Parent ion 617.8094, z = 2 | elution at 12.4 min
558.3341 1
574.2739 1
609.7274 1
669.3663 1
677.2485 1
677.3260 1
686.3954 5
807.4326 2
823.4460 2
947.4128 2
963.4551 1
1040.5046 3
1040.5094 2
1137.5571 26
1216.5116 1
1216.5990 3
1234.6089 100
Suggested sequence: PPGC[Carbamidomethyl]HQNGVIR
Confidence: 99%
Mods: carbamidomethylation on C4
Calculated monoisotopic mass: 1233.6037 Da
Error: +0.5 ppm
Precursor neutral mass: 1233.604 Da
Cleavage: one end was not made by the enzyme
Stretches of unproven order: G3-C4, N7-V9, I10-R11
Matched peaks:
prec	1234.6089
y10	1137.5571
y6	686.3954
y9	1040.5046
y7	823.4460
b9	947.4128
y5	558.3341
y6-NH3	669.3663

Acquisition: Species sampled: Mus musculus. Conditions of this sample: material: bone marrow myeloma cells; treatment: immunoprecipitation with anti-YBX1 antibody; extract: YBX1 immunoprecipitate, in-gel trypsin digest. The proteins underwent trypsin digestion. Acquired on Q Exactive HF with CID.